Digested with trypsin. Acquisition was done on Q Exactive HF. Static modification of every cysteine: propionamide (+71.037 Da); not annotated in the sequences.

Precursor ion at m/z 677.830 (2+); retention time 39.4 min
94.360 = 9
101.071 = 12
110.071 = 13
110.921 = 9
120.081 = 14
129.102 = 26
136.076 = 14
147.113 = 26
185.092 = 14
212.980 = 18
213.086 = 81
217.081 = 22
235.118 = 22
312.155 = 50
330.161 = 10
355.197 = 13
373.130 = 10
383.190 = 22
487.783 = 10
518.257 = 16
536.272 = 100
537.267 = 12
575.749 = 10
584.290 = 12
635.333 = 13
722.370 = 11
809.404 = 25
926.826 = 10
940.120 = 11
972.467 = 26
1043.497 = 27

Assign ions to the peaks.
129.102: y1-18 | 136.076: imm. Y | 147.113: y1 | 185.092: a2 | 213.086: b2 | 312.155: b3 | 355.197: a4 | 383.190: b4 | 518.257: y4-18 | 536.272: y4 | 635.333: y5 | 722.370: y6 | 809.404: y7 | 972.467: y8 | 1043.497: y9

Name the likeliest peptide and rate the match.
- PDVAYSSVPYEK 99%

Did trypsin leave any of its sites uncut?
The peptide contains none.

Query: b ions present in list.
b2, b3 and b4.